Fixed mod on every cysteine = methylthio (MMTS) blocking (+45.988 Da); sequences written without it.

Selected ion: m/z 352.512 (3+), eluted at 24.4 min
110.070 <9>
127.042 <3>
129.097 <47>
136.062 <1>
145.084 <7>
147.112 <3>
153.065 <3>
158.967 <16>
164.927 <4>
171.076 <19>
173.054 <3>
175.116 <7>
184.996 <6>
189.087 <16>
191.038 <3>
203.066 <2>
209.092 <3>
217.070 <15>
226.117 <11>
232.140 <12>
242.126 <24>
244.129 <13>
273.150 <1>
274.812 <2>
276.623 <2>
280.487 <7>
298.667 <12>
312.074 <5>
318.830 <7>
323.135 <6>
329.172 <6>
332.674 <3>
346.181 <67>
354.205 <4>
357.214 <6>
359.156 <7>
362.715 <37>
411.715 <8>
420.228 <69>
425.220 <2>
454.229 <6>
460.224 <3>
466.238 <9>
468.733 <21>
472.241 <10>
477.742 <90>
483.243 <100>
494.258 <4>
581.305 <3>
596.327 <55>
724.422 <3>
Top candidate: TDDKIHNGR - 99%
Modified residues: none
Elemental formula: C42H70N16O16
Calculated mass: 1054.5156 Da
Cleavages seen: 8 of 8
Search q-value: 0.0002
Observed mass: 1054.514 Da
Assignments:
110.070 <9> immonium H
127.042 <3> none
129.097 <47> none
136.062 <1> none
145.084 <7> none
147.112 <3> none
153.065 <3> none
158.967 <16> none
164.927 <4> none
171.076 <19> none
173.054 <3> none
175.116 <7> y1
184.996 <6> none
189.087 <16> a2
191.038 <3> none
203.066 <2> none
209.092 <3> none
217.070 <15> none
226.117 <11> none
232.140 <12> y2
242.126 <24> y4²⁺
244.129 <13> int(DK)
273.150 <1> none
274.812 <2> none
276.623 <2> none
280.487 <7> y7³⁺
298.667 <12> y5²⁺
312.074 <5> none
318.830 <7> y8³⁺
323.135 <6> none
329.172 <6> none
332.674 <3> none
346.181 <67> y3
354.205 <4> y6-NH3²⁺
357.214 <6> int(DKI)
359.156 <7> int(DDK)
362.715 <37> y6²⁺
411.715 <8> y7-NH3²⁺
420.228 <69> y7²⁺
425.220 <2> none
454.229 <6> none
460.224 <3> none
466.238 <9> none
468.733 <21> y8-H2O²⁺
472.241 <10> int(DDKI)
477.742 <90> y8²⁺
483.243 <100> y4
494.258 <4> none
581.305 <3> none
596.327 <55> y5
724.422 <3> y6

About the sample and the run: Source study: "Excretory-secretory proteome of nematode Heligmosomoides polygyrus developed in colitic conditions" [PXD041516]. The sample derives from Heligmosomoides polygyrus bakeri. Experimental condition: material: excretory-secretory products; time: L4 stage (6 days post infection). Protease used: trypsin. Mass spectrometer: LTQ Orbitrap Elite.